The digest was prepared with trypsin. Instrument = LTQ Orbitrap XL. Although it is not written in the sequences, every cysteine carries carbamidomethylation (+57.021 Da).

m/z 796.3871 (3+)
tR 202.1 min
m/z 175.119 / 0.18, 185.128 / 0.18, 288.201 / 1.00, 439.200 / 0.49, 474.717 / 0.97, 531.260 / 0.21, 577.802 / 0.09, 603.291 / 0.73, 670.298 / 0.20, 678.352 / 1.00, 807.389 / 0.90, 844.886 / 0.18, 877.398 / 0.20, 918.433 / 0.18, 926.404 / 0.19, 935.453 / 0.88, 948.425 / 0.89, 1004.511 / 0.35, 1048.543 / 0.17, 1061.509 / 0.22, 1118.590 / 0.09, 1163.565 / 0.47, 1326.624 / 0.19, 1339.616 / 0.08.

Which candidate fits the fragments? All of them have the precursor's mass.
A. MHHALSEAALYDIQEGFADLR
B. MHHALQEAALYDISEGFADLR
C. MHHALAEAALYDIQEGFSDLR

Choice A (MHHALSEAALYDIQEGFADLR). b and y ion matches: 16 for A, 5 for B and 2 for C.

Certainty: 0.99
Interpreted peaks: 175.119 is y1 +R, 288.201 is y2 +L, 678.352 is y6, 807.389 is y7 +E, 935.453 is y8 +Q, 1048.543 is y9 +I, 1163.565 is y10 +D, 1326.624 is y11 +Y, 877.398 is b8, 439.200 is b8++, 948.425 is b9 +A, 474.717 is b9++, 1061.509 is b10 +L, 531.260 is b10++, 1339.616 is b12 +YD, 670.298 is b12++, 918.433 is y8-NH3, 185.128 is AL internal